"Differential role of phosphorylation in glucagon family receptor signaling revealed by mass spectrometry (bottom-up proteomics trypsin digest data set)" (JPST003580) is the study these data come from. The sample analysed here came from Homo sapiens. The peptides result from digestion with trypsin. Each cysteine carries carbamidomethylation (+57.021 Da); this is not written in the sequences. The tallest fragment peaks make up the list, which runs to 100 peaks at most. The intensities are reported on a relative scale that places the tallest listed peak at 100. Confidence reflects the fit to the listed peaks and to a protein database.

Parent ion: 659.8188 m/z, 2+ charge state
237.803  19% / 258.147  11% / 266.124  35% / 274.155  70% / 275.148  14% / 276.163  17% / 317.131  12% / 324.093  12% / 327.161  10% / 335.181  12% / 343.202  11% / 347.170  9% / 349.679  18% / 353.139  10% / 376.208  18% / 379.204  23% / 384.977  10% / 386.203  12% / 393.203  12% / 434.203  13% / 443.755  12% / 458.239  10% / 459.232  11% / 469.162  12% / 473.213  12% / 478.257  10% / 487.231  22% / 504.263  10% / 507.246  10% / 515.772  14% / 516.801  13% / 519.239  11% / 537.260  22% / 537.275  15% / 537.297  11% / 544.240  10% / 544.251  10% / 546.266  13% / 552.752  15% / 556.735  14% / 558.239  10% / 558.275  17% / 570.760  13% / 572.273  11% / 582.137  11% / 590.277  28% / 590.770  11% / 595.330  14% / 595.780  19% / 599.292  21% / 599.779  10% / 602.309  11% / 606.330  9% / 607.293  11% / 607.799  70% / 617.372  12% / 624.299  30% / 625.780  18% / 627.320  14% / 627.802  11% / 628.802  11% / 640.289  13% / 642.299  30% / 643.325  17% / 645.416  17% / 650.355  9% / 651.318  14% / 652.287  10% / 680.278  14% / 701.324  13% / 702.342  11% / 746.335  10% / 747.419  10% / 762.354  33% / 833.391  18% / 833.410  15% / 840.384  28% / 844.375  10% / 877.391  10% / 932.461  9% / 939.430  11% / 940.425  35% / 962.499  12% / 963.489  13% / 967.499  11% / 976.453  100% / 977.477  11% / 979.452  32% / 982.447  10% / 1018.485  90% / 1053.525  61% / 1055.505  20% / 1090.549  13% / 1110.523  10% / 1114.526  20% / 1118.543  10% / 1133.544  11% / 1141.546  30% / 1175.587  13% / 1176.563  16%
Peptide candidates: unknown